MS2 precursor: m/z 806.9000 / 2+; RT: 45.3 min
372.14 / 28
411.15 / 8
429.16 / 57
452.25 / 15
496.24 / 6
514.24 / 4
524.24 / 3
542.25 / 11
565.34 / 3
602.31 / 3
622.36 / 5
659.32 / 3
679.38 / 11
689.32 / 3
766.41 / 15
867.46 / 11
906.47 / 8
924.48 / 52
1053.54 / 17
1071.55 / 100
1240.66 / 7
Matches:
1) [+27.9949]-VEDGIFGTSGGIGFTK (0.90)
PTMs: formylation on the N-terminus; Formula: C72H109N17O25; Calculated mass: 1611.7781 Da; Mass error: +4.6 ppm; Explained intensity: 92%; Order taken from the database: V1-D3, G13-K16
Peak identities:
m/z 452.25: y4
m/z 565.34: y5
m/z 622.36: y6
m/z 679.38: y7
m/z 766.41: y8
m/z 867.46: y9
m/z 924.48: y10
m/z 1071.55: y11
m/z 372.14: b3
m/z 429.16: b4
m/z 542.25: b5
m/z 689.32: b6
m/z 906.47: y10-18
m/z 1053.54: y11-18
m/z 524.24: b5-18

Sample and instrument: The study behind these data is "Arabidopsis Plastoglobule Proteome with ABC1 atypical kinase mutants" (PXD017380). The sample analysed here came from Arabidopsis thaliana. Experimental condition: strain: Col-0; time: 2.5 weeks growth; medium: soil, 16 hour photoperiod. Enzymatic digestion was performed using trypsin. Data acquired on Q Exactive.